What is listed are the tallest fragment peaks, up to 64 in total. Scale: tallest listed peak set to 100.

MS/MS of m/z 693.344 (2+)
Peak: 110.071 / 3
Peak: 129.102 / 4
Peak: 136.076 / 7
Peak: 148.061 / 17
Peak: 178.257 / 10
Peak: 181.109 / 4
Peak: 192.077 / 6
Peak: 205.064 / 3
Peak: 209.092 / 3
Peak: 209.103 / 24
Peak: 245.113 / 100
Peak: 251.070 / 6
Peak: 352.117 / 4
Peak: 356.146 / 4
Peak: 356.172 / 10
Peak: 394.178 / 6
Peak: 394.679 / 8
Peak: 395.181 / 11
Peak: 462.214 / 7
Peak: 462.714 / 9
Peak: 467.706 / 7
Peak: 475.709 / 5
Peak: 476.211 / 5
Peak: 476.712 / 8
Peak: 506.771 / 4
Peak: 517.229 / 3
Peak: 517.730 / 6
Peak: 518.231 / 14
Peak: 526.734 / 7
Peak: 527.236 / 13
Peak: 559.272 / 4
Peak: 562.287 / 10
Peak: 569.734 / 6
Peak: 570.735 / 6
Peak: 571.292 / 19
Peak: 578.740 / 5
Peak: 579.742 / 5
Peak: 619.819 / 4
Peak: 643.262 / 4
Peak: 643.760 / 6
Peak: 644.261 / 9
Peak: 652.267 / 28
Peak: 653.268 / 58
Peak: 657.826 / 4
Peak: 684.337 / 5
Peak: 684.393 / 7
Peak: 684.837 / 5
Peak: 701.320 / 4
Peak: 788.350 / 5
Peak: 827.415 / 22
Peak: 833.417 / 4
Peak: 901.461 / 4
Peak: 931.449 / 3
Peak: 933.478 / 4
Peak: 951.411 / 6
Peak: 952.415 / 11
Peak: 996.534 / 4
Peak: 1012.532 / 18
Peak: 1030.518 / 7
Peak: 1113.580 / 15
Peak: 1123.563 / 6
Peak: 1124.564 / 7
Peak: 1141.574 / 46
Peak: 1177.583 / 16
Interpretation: AHFVRTN[+0.9840]GKEPE, 98%
Chemical formula: C60H92N18O20
Calculated mass: 1384.6735 Da
Matched intensity: 52%
Bond coverage: 8 of 11
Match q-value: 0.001
Order not fixed by the main ion series: R5-N7, G8-K9
Peak labels: 110.071 immonium H, 148.061 y1, 181.109 a2, 209.103 b2, 245.113 y2, 356.146 y3-H2O, 356.172 b3, 506.771 b9++, 559.272 y5, 562.287 b10-H2O++, 571.292 b10++, 619.819 b11++, 657.826 y11++, 684.337 parent-H2O++, 684.837 parent-NH3++, 827.415 b7, 931.449 y8, 1012.532 b9, 1030.518 y9, 1113.580 a10, 1123.563 b10-H2O, 1124.564 b10-H2O isotope, 1141.574 b10, 1177.583 y10

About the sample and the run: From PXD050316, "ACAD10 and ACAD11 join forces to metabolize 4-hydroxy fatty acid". Derived from Homo sapiens. Sample conditions: material: cell lysate affinity pull-down; extract: anti-HA pull-down. Cleavage enzyme: Glu-C. Run on Orbitrap Fusion Lumos, fragmented with HCD.